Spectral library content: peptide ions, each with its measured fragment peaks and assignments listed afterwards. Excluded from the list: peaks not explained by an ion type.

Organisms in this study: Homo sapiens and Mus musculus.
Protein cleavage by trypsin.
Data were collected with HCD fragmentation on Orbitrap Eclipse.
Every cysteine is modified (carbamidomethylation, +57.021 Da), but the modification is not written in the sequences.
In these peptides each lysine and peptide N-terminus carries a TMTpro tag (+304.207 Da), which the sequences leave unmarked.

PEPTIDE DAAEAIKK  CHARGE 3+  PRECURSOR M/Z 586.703
[
305.215[57] tag ion;
420.242[51] b1;
451.320[100] y1;
491.279[23] b2;
562.316[23] b3;
654.395[11] b7^2;
663.363[8] a4;
669.934[15] y7^2;
691.358[54] b4;
762.395[62] b5;
875.479[39] b6;
883.622[13] y2
]
Certainty: 99%

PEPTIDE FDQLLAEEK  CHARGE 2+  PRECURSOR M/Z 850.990
[
305.215[43] tag ion;
424.288[19] a1;
451.320[57] y1;
452.283[30] b1;
567.310[100] b2;
580.363[30] y2;
667.374[16] a3;
695.368[94] b3;
709.403[17] y3;
780.446[60] y4;
808.452[92] b4;
893.530[25] y5;
921.536[52] b5;
992.573[31] b6;
1006.605[13] y6;
1121.614[19] b7;
1250.651[12] b8
]
Certainty: 99%